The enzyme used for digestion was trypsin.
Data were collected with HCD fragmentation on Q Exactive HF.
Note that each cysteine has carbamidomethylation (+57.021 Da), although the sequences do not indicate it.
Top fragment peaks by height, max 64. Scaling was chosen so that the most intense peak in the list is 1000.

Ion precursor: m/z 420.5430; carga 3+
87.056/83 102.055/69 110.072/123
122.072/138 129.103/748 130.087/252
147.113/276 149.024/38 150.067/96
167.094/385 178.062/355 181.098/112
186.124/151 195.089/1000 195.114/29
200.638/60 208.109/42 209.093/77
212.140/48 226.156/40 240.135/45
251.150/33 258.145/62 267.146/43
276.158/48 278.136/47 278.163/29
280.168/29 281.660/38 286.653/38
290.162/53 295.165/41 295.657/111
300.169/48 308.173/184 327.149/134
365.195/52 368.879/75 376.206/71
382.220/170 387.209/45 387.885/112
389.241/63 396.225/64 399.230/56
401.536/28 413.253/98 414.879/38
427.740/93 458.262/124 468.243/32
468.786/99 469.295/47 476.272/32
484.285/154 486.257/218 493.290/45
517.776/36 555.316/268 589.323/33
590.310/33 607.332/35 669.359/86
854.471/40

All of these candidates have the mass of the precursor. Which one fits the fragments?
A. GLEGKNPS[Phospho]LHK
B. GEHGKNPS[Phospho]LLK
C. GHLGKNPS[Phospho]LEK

It is C, GHLGKNPS[Phospho]LEK. The counts of b and y ions that match are 1 for A, 1 for B and 9 for C.

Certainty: confident
Fragment matches: 87.06 -> imm. N; 102.06 -> imm. E; 110.07 -> imm. H; 129.10 -> y1-H2O; 130.09 -> y1-NH3; 147.11 -> y1; 167.09 -> a2; 186.12 -> internal GK; 195.09 -> b2; 251.15 -> internal HL; 258.15 -> y2-H2O; 276.16 -> y2; 278.16 -> y5-H3PO4++; 290.16 -> b3-H2O; 295.17 -> b6-H2O++; 295.66 -> b6-NH3++; 300.17 -> internal GKN; 308.17 -> b3; 327.15 -> y5++; 365.20 -> b4; 387.21 -> b8-H3PO4++; 387.89 -> prec-H3PO4+++; 389.24 -> y3; 399.23 -> y7-H3PO4++; 401.54 -> y10+++; 413.25 -> internal LGKN; 427.74 -> y8-H3PO4++; 458.26 -> y4-H3PO4; 484.29 -> y9-H3PO4++; 493.29 -> b5; 555.32 -> y5-H3PO4; 589.32 -> b6-H2O; 590.31 -> b6-NH3; 607.33 -> b6; 669.36 -> y6-H3PO4; 854.47 -> y8-H3PO4